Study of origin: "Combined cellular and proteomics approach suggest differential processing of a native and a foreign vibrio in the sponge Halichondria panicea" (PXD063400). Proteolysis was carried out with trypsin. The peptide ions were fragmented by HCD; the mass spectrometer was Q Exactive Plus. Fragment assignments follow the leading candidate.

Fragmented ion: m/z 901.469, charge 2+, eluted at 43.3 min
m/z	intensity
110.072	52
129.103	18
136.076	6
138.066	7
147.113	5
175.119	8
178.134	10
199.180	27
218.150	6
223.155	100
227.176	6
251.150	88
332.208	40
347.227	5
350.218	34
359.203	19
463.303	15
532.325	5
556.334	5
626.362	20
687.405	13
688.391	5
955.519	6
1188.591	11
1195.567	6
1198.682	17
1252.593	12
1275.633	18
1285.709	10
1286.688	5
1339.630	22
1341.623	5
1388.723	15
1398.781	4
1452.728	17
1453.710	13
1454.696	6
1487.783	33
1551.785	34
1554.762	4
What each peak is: 110.072 (imm(H)), 136.076 (imm(Y)), 175.119 (y1), 223.155 (a2), 251.150 (b2), 332.208 (b3-H2O), 350.218 (b3), 359.203 (y3), 463.303 (b4), 532.325 (b5-H2O), 626.362 (y6), 1195.567 (y11), 1252.593 (y12), 1275.633 (y13-CH4SO), 1339.630 (y13), 1388.723 (y14-CH4SO), 1487.783 (y15-CH4SO), 1551.785 (y15)
Assignment: HIVLSGGTTM[Oxidation]YPGLPSR [confident]
PTMs: oxidation on M10
Chemical formula: C79H128N22O24S
Monoisotopic mass: 1800.9193 Da
Share of listed intensity explained: 72%
Backbone bonds with an ion: 8 of 16
Measured neutral mass: 1800.923 Da